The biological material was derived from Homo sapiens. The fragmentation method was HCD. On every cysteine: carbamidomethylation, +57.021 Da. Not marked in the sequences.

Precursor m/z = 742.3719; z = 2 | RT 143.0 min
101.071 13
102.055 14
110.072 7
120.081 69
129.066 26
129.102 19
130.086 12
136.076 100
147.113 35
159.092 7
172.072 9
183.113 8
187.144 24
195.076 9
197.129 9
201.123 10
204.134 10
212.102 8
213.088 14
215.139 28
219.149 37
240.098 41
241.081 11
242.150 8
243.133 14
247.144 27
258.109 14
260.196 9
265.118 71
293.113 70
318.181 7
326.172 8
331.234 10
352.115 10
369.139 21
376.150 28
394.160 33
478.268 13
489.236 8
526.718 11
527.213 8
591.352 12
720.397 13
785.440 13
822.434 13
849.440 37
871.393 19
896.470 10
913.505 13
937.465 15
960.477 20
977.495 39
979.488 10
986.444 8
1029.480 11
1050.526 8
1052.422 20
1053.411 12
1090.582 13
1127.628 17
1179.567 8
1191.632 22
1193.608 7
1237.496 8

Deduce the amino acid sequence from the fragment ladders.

The precursor's neutral mass is 1482.729 Da, given m/z 742.3719 and charge 2+.

Take water plus a proton (19.018) as the start and read the y series from the C-terminus:
y1 147.113: +128.095 = K
y2 260.196: +113.083 = L/I
y3 331.234: +71.038 = A
y4 478.268: +147.034 = M(+15.99)
y5 591.352: +113.084 = L/I
y6 720.397: +129.045 = E
y7 849.440: +129.043 = E
y8 977.495: +128.055 = Q
y9 1090.582: +113.087 = L/I
y10 1191.632: +101.050 = T
How far from the last y ion to MH+? 292.10 = possibly E + Y (order not shown)

The b ladder begins at 1.007 (a proton) and is read from the N-terminus:
b2 293.113: +292.106 = possibly E + Y (order not shown)
b3 394.160: +101.047 = T

What the steps support is {292.106}TLQEELM(ox)ALK; they leave the rest open. L = Leu or Ile.

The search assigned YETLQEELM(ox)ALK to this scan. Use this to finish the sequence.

- YE: calculated 292.106, observed 292.106
Its calculated mass is 1482.728 Da, and the precursor gives 1482.729.

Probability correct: 0.99
Annotation: Imm-Y at 136.076; a2 at 265.118; b2 at 293.113; int QE-18 at 240.098; y8 at 977.495; y7 at 849.440; y1 at 147.113; b3 at 394.160; b3-18 at 376.150; int TL at 215.139; int TL-28 at 187.144; y10 at 1191.632; y8-17 at 960.477; y1-18 at 129.102; y10-64 at 1127.628; Imm-E at 102.055; int EL at 243.133; int QE at 258.109; y9 at 1090.582; y4 at 478.268; y6 at 720.397; Imm-Q at 101.071; y7-64 at 785.440; y1-17 at 130.086; y5 at 591.352; y3 at 331.234; int TL-18 at 197.129; y2 at 260.196; b4-18 at 489.236; int LQ at 242.150